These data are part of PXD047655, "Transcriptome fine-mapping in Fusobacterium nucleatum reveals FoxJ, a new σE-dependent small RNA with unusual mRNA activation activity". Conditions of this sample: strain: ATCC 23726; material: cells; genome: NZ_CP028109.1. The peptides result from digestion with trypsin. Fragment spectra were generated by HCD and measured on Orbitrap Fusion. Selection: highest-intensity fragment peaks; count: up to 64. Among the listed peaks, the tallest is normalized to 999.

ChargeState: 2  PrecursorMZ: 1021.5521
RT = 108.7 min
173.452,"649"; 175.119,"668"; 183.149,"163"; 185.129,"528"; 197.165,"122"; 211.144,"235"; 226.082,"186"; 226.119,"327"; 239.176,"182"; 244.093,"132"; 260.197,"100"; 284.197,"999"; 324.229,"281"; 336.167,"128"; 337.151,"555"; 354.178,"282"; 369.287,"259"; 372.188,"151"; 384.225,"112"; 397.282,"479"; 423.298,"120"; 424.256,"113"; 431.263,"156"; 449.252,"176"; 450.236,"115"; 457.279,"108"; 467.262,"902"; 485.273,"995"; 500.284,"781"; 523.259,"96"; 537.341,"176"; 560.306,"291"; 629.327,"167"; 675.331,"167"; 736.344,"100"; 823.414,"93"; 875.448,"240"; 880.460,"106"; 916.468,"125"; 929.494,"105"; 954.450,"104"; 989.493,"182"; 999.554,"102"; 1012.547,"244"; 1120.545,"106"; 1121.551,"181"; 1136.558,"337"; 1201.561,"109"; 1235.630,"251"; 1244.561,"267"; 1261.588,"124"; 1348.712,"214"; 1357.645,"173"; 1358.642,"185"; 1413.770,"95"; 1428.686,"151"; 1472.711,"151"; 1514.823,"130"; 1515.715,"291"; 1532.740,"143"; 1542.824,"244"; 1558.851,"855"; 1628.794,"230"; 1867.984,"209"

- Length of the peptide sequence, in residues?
  18 residues in total.

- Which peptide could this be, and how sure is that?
  LAVIISAISEEMREPVER (very high, 99%)

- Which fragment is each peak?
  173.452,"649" ?; 175.119,"668" y1; 183.149,"163" ?; 185.129,"528" b2; 197.165,"122" ?; 211.144,"235" ?; 226.082,"186" ?; 226.119,"327" ?; 239.176,"182" ?; 244.093,"132" ?; 260.197,"100" ?; 284.197,"999" b3; 324.229,"281" ?; 336.167,"128" ?; 337.151,"555" ?; 354.178,"282" ?; 369.287,"259" a4; 372.188,"151" ?; 384.225,"112" ?; 397.282,"479" b4; 423.298,"120" ?; 424.256,"113" ?; 431.263,"156" ?; 449.252,"176" ?; 450.236,"115" ?; 457.279,"108" ?; 467.262,"902" ?; 485.273,"995" ?; 500.284,"781" y4; 523.259,"96" ?; 537.341,"176" ?; 560.306,"291" ?; 629.327,"167" y5; 675.331,"167" ?; 736.344,"100" ?; 823.414,"93" y14 2+; 875.448,"240" ?; 880.460,"106" ?; 916.468,"125" y7; 929.494,"105" y16 2+; 954.450,"104" ?; 989.493,"182" ?; 999.554,"102" ?; 1012.547,"244" p-H2O 2+; 1120.545,"106" ?; 1121.551,"181" ?; 1136.558,"337" ?; 1201.561,"109" ?; 1235.630,"251" ?; 1244.561,"267" y10-NH3; 1261.588,"124" y10; 1348.712,"214" ?; 1357.645,"173" y11-NH3; 1358.642,"185" y11-NH3 isotope; 1413.770,"95" b13; 1428.686,"151" y12-NH3; 1472.711,"151" ?; 1514.823,"130" a14; 1515.715,"291" y13-NH3; 1532.740,"143" y13; 1542.824,"244" b14; 1558.851,"855" ?; 1628.794,"230" y14-NH3; 1867.984,"209" b17
Probable second peptide in the scan: ENKLPIIVFNSLDEGNLK, 2+, precursor 1022.06. Ions: 244.093 b2, 260.197 y2, 372.188 b3, 431.263 y4, 485.273 b4, 560.306 y5, 675.331 y6, 875.448 y8, 989.493 y9, 1136.558 y10, 1235.630 y11, 1348.712 y12, 1558.851 y14